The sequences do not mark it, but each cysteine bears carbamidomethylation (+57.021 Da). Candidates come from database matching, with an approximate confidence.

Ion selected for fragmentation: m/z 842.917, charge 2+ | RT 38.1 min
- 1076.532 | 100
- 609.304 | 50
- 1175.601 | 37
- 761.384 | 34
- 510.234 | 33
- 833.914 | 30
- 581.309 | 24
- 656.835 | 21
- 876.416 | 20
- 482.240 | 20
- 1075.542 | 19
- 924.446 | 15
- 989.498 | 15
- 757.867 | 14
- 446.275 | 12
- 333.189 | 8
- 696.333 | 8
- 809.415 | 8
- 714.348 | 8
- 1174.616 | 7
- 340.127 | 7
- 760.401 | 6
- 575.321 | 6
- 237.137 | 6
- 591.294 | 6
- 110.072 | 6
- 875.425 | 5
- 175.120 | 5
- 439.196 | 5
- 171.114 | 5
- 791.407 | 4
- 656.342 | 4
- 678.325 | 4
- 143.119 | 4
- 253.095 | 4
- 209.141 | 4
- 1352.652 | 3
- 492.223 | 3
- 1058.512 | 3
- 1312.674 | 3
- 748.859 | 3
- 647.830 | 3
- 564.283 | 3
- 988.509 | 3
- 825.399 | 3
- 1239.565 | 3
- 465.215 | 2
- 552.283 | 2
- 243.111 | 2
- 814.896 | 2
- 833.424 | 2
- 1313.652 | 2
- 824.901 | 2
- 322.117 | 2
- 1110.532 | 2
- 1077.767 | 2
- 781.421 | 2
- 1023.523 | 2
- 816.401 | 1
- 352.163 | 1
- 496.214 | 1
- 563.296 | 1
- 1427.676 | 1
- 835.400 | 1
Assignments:
y1: 175.120
y3: 333.189
y4: 446.275
y5: 575.321
y7: 761.384
y8: 876.416
y9: 989.498
y10: 1076.532
y11: 1175.601
y12: 1312.674
y12^2: 656.835
y13: 1427.676
y13^2: 714.348
y14^2: 757.867
b2: 171.114
b5: 510.234
b6: 609.304
b7: 696.333
b8: 809.415
b9: 924.446
b11: 1110.532
b12: 1239.565
b13: 1352.652
y10-H2O: 1058.512
y12-H2O^2: 647.830
y14-H2O^2: 748.859
b5-H2O: 492.223
b6-H2O: 591.294
b7-H2O: 678.325
b8-H2O: 791.407
b10-H2O^2: 482.240
a2: 143.119
a6: 581.309
a8: 781.421
precursor-H2O^2: 833.914
int(HV-CO): 209.141
int(HV): 237.137
int(DH): 253.095
int(SDH-H2O): 322.117
int(SDH): 340.127
int(DHV): 352.163
int(SDHV): 439.196
imm H: 110.072
Matches:
  GLSDHVSLDGQ[Deamidated]ELGTR	0.99
PTMs: deamidation on Q11; Formula: C69H113N21O28; Taxon: Homo sapiens; Order not fixed by the main ion series: G1-L2, G10-Q11, G14-T15

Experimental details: The sample was obtained from Homo sapiens. Proteins were digested with trypsin. Ion dissociation was performed by HCD.